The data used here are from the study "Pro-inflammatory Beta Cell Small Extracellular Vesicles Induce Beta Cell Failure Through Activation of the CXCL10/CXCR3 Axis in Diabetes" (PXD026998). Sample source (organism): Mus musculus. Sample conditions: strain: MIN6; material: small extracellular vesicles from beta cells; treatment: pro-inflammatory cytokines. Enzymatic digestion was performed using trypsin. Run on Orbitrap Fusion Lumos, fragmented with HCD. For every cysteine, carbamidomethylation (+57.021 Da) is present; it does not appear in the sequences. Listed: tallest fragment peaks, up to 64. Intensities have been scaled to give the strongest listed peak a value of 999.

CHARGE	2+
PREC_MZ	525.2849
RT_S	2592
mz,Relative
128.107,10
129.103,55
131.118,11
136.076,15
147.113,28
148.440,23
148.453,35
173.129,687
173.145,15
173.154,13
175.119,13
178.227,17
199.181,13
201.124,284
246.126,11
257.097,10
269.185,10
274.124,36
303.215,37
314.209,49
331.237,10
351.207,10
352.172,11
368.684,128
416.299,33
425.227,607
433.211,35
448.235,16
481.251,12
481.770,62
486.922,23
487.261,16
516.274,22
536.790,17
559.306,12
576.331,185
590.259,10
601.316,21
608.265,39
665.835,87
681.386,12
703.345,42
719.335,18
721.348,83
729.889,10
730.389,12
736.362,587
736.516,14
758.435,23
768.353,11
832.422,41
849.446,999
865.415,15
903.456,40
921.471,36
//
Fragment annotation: 147.113 = y1 +K, 303.215 = y2 +R, 416.299 = y3 +L, 576.331 = y4 +C, 736.362 = y5 +C, 368.684 = y5^2, 849.446 = y6 +L, 425.227 = y6^2, 481.770 = y7^2 +I, 201.124 = b2 +SI, 314.209 = b3 +L, 903.456 = b7, 129.103 = y1-H2O, 559.306 = y4-NH3, 719.335 = y5-NH3, 832.422 = y6-NH3, 173.129 = a2, 516.274 = p-H2O^2, 246.126 = int LC-CO, 274.124 = int LC, 590.259 = int CCLR
ID: SILCCLRK [99%]
Modified residues: only the fixed ones; Theoretical neutral mass: 1048.5522 Da; Precursor mass error: +2.9 ppm; Protein match: Prostaglandin E synthase 3 (Ptges3, Q9R0Q7); Protein positions: 72-79; Order not fixed by the main ion series: none